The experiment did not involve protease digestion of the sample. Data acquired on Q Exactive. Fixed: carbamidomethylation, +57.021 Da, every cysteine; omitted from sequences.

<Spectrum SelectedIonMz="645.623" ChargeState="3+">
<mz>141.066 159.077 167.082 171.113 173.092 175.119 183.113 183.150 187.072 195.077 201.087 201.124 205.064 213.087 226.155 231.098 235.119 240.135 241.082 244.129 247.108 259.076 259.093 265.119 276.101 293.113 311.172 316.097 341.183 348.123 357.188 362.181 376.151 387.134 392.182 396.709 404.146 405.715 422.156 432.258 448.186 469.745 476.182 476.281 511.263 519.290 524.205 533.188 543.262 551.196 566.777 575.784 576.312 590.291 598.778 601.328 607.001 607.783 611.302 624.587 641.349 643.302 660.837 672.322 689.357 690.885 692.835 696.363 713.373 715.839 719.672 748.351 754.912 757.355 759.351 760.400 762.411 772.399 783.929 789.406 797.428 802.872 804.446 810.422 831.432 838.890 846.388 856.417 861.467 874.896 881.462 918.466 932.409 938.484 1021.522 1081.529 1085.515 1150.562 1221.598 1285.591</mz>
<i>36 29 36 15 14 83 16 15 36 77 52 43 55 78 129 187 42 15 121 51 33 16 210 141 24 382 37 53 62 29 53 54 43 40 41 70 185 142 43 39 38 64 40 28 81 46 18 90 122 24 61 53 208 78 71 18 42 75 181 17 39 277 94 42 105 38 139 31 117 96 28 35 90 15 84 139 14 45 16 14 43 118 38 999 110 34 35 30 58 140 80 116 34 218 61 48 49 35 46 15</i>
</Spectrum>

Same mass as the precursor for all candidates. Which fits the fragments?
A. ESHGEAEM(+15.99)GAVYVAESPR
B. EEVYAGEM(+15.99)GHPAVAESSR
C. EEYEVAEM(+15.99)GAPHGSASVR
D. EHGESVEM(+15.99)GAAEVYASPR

The answer is EEYEVAEM(+15.99)GAPHGSASVR, option C. How many b and y ions match? 1 for A, 3 for B, 22 for C and 1 for D.

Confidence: 99%
Matched peaks:
y1 175.12
y4 432.26
y5 519.29
y6 576.31
y7 713.37
y7^2 357.19
y8 810.42
y8^2 405.72
y9 881.46
y10 938.48
y10^2 469.75
y11 1085.52
y11^2 543.26
y12^2 607.78
y13 1285.59
y13^2 643.30
y14^2 692.84
y15^2 757.36
y16^2 838.89
b2 259.09
b3 422.16
b4 551.20
y8-H2O^2 396.71
y11-CH4SO 1021.52
y11-CH4SO^2 511.26
y12-CH4SO 1150.56
y12-CH4SO^2 575.78
y12-H2O^2 598.78
y13-CH4SO 1221.60
y13-CH4SO^2 611.30
y14-CH4SO^2 660.84
y15-H2O^2 748.35
b2-H2O 241.08
b3-H2O 404.15
b4-H2O 533.19
a2 231.10
int(SA-H2O) 141.07
int(SA) 159.08
int(VA) 171.11
int(AE-CO) 173.09
int(AE) 201.09
int(M(+15.99)G) 205.06
int(PH) 235.12
int(EY-CO) 265.12
int(M(+15.99)GA) 276.10
int(EY) 293.11
int(AEM(+15.99)) 348.12
int(YEV) 392.18